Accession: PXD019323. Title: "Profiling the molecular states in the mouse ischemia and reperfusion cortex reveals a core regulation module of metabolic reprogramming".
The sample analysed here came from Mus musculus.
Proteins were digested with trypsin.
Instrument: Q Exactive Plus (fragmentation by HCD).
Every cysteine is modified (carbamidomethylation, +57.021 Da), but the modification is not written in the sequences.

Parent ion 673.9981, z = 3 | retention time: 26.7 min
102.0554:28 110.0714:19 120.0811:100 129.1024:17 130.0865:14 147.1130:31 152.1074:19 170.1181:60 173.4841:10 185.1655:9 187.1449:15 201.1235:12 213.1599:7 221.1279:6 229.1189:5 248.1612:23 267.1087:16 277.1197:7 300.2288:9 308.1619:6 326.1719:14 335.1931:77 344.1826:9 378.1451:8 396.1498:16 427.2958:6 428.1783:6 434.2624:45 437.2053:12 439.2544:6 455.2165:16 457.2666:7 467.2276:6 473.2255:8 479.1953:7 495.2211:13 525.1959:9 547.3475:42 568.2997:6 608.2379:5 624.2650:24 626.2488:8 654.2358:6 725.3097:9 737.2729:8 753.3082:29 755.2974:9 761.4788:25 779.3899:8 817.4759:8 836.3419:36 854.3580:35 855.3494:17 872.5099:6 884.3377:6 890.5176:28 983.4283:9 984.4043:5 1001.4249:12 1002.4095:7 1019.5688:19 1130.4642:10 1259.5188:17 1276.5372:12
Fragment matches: 147.1130 = y1; 248.1612 = y2; 335.1931 = y3; 434.2624 = y4; 547.3475 = y5; 761.4788 = y6; 890.5176 = y7; 1019.5688 = y8; 229.1189 = b2; 495.2211 = b4; 624.2650 = b5; 753.3082 = b6; 854.3580 = b7; 1001.4249 = b8; 1130.4642 = b9; 1259.5188 = b10; 129.1024 = y1-H2O; 130.0865 = y1-NH3; 872.5099 = y7-H2O; 836.3419 = b7-H2O; 201.1235 = a2; 467.2276 = a4; 725.3097 = a6; 185.1655 = int(LV-CO); 213.1599 = int(LV); 267.1087 = int(EH); 277.1197 = int(FE); 326.1719 = int(EK(hib)-H2O); 344.1826 = int(EK(hib)); 378.1451 = int(EEH-H2O); 396.1498 = int(EEH); 427.2958 = int(K(hib)LV); 439.2544 = int(EK(hib)L-H2O); 455.2165 = int(EEK(hib)-H2O); 457.2666 = int(EK(hib)L); 473.2255 = int(EEK(hib)); 525.1959 = int(EEHE); 102.0554 = imm(E); 110.0714 = imm(H); 120.0811 = imm(F)
Candidate: VEEHEETFEEK(hib)LVSTK - strong, 90%
Calculated mass: 2018.9684 Da; Precursor error: +2.0 ppm; Bond coverage: 13 of 15; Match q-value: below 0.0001; Protein's organism: Mus musculus